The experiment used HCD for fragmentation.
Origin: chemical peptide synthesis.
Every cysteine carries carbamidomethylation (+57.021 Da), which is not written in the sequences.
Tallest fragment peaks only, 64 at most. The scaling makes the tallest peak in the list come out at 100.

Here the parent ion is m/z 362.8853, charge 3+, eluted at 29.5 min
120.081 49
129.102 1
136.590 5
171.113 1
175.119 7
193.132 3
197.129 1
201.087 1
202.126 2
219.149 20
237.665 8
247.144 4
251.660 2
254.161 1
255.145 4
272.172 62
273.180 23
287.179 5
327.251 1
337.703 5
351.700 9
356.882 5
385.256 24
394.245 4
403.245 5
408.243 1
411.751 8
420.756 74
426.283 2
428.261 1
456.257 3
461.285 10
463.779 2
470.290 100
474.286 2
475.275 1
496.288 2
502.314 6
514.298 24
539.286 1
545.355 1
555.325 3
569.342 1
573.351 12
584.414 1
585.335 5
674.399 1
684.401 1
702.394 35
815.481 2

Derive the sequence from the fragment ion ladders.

Precursor m/z = 362.8853, charge = 3+, neutral mass = 1085.634 Da.

For the y series, read from the C-terminus and start from water plus a proton (19.018):
y1 175.119: +156.101 = R
y2 272.172: +97.053 = P
y3 385.256: +113.084 = L/I
y4 514.298: +129.042 = E
y5 585.335: +71.037 = A
y6 684.401: +99.066 = V
Between the last y ion and the whole peptide (MH+): 402.24 = an unassigned stretch

Beginning at a proton (1.007), read the b ions from the N-terminus:
b2 247.144: +246.137 = a gap, perhaps F + V
b3 403.245: +156.101 = R
b4 502.314: +99.069 = V
b5 573.351: +71.037 = A
b6 702.394: +129.043 = E
b7 815.481: +113.087 = L/I
What is left from the last b ion to MH+ less water: 253.15 = a gap, perhaps P + R

Partial sequence: [gap 246.137]RVAELPR. Each L may be isoleucine.

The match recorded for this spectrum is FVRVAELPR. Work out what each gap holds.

- FV: calculated 246.137, observed 246.137
Whole peptide: calculated 1085.635 Da, measured 1085.634.

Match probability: 0.99
Assigned peaks:
175.119	y1
272.172	y2
136.590	y2(2+)
385.256	y3
193.132	y3(2+)
514.298	y4
585.335	y5
684.401	y6
420.756	y7(2+)
470.290	y8(2+)
247.144	b2
403.245	b3
202.126	b3(2+)
502.314	b4
251.660	b4(2+)
573.351	b5
287.179	b5(2+)
702.394	b6
351.700	b6(2+)
815.481	b7
408.243	b7(2+)
254.161	y2-H2O
255.145	y2-NH3
496.288	y4-H2O
411.751	y7-H2O(2+)
461.285	y8-H2O(2+)
219.149	a2
545.355	a5
674.399	a6
356.882	p-H2O(3+)
171.113	VA internal
201.087	AE internal
426.283	VRVA internal
456.257	RVAE internal
120.081	immonium F